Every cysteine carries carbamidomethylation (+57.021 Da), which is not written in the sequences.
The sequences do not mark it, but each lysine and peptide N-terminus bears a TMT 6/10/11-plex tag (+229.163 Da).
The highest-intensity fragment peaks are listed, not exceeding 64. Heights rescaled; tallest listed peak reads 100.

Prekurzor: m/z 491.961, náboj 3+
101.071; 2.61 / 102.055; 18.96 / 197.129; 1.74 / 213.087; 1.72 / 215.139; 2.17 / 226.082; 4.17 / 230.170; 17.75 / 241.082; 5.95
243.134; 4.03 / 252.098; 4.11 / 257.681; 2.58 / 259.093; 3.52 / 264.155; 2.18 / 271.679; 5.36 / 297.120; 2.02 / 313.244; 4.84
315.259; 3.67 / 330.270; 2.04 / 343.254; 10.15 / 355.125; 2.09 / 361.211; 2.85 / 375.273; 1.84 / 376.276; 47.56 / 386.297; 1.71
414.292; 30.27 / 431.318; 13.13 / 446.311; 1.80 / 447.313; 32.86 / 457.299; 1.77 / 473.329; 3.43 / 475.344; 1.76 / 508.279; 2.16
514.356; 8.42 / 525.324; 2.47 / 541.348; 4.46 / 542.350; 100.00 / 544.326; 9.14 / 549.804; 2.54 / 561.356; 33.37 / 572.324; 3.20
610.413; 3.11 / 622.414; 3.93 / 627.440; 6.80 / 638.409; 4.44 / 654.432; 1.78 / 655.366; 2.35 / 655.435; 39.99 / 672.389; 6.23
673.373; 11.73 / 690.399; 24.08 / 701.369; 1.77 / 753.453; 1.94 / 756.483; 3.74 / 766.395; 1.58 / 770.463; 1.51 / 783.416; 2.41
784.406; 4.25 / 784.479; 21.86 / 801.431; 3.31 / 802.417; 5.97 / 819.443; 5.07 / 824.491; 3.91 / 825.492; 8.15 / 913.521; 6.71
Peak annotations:
- y1 +K, 376.276
- y2 +A, 447.313
- y3 +N, 561.356
- y4 +E, 690.399
- y5 +E, 819.443
- b1 +L, 343.254
- b2 +A, 414.292
- b3 +Q, 542.350
- b4 +L, 655.435
- b5 +E, 784.479
- b6 +E, 913.521
- y3-NH3, 544.326
- y4-H2O, 672.389
- y4-NH3, 673.373
- y5-H2O, 801.431
- y5-NH3, 802.417
- b3-NH3, 525.324
- b4-NH3, 638.409
- a1, 315.259
- a2, 386.297
- a3, 514.356
- a4, 627.440
- a5, 756.483
- internal LE-CO, 215.139
- internal EE-H2O, 241.082
- internal LE, 243.134
- internal EE, 259.093
- imm. Q, 101.071
- imm. E, 102.055
- intact tag, 230.170
Candidate peptides:
  LAQLEENAK	almost certain
Elemental formula: C59[13C]8H114N14[15N]2O20
Theoretical neutral mass: 1472.8604 Da
Bonds covered: 8 of 8
Protein match: Calcium-binding tyrosine phosphorylation-regulated protein (CABYR, O75952)
Species: Homo sapiens
Precursor neutral mass: 1472.861 Da
Stretches of unproven order: none

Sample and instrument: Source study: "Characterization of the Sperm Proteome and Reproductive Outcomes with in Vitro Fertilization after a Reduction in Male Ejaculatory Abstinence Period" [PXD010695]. The sample was sourced from Homo sapiens. Protease used: trypsin. The instrument was Orbitrap Fusion, and the fragmentation method was HCD.